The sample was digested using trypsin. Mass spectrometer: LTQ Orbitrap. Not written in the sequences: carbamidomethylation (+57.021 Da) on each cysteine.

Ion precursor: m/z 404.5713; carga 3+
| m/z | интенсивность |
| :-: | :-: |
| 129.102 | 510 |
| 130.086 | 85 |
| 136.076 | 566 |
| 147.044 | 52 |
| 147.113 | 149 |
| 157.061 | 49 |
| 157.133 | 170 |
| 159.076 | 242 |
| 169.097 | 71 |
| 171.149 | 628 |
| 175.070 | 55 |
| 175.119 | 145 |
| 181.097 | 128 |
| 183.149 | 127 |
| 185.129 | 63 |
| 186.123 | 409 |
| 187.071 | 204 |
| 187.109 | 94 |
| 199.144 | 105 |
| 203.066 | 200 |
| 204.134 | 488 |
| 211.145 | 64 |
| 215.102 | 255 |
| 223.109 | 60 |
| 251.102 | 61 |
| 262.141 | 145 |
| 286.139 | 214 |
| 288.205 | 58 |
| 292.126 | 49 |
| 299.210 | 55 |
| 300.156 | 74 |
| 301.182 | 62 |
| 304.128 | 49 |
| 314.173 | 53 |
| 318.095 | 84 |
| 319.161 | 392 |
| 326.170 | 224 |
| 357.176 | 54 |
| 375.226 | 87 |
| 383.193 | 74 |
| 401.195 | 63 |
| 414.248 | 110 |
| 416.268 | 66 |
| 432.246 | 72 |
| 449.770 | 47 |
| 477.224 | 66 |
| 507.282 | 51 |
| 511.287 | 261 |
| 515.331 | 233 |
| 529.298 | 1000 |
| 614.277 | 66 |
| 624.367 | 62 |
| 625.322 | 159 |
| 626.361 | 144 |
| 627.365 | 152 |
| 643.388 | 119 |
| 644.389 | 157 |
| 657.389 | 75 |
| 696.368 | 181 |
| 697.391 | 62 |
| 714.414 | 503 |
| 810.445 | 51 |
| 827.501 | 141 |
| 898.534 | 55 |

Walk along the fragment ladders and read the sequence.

Converting the precursor at m/z 404.5713 (3+) to neutral mass gives 1210.692 Da.

y series, reading in from the C-terminus, initial value water plus a proton (19.018):
y1 147.113: +128.095 = K
y2 204.134: +57.021 = G
y3 319.161: +115.027 = D
y4 432.246: +113.085 = L/I
y5 529.298: +97.052 = P
y6 657.389: +128.091 = K
y7 714.414: +57.025 = G
y8 827.501: +113.087 = L/I
y9 898.534: +71.033 = A
Whole peptide (MH+) minus the last y ion: 313.17 = an unresolved gap

b ladder from the N-terminus, baseline proton = 1.007:
b2 199.144: +198.137 = possibly V + V
b3 314.173: +115.029 = D

Partial sequence: {198.137}DALGKPLDGK. Each L may be isoleucine.

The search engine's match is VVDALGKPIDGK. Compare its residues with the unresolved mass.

- VV: calculated 198.137, observed 198.137
Peptide mass: 1210.692 Da (calculated).

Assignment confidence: 0.99
Assigned peaks: 529.298 (y5), 171.149 (a2), 129.102 (y1-18), 714.414 (y7), 204.134 (y2), 186.123 (y2-18), 319.161 (y3), 511.287 (y5-18), 215.102 (int(VD)), 159.076 (int(DA-28)), 326.170 (int(PID)), 286.139 (int(VDA)), 187.071 (int(DA)), 157.133 (int(AL-28)), 147.113 (y1), 827.501 (y8), 183.149 (int(PI-28)), 414.248 (y8^2), 199.144 (b2), 187.109 (y2-17), 130.086 (y1-17), 657.389 (y6), 383.193 (int(PIDG)), 300.156 (int(DAL)), 432.246 (y4), 211.145 (int(PI)), 185.129 (int(AL)), 697.391 (y7-17), 898.534 (y9), 357.176 (int(DALG)), 314.173 (b3), 507.282 (y10^2), 449.770 (y9^2)